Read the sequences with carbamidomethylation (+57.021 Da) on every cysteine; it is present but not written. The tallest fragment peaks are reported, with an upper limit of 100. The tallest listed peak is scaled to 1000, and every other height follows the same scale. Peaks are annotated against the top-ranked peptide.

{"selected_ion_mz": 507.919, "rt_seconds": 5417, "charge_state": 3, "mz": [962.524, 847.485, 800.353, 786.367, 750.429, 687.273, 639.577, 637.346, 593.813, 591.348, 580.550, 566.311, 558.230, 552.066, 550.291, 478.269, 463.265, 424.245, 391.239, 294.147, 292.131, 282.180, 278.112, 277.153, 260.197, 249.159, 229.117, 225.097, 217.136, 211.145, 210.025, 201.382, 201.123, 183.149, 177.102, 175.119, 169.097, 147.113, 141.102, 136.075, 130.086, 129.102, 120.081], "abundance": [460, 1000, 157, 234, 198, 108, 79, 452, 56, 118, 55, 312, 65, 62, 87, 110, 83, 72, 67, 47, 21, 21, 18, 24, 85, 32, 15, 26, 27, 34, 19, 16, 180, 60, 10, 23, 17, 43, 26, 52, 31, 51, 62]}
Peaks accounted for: 147.113 is y1; 260.197 is y2; 391.239 is y3; 478.269 is y4; 591.348 is y5; 962.524 is y8; 550.291 is y9++; 593.813 is y10++; 129.102 is y1-H2O; 130.086 is y1-NH3; 292.131 is int. GFS; 120.081 is immonium F
Candidates:
- MGFSHEEILSMLK	confident, 99%
Modified residues: none
Chemical formula: C67H108N16O20S2
Monoisotopic mass: 1520.7367 Da
Explained intensity: 25%
Backbone bonds with an ion: 8 of 12
Source protein: Myosin-10 (MYH10, P35580)
Position in protein: 336-348
Species: Homo sapiens
Observed mass: 1520.735 Da
Peptide ends: one end was not made by the enzyme
Order taken from the database: M1-F3, E6-I8

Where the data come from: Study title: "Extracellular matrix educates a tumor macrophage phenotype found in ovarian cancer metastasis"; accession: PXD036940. Origin (species): Homo sapiens. Recorded for this sample: clinical group: ovarian cancer metastasis; extract: ECM enrichment, urea solubilization, trypsin digest. Enzymatic digestion was performed using trypsin. Tandem mass spectra were obtained on Q Exactive.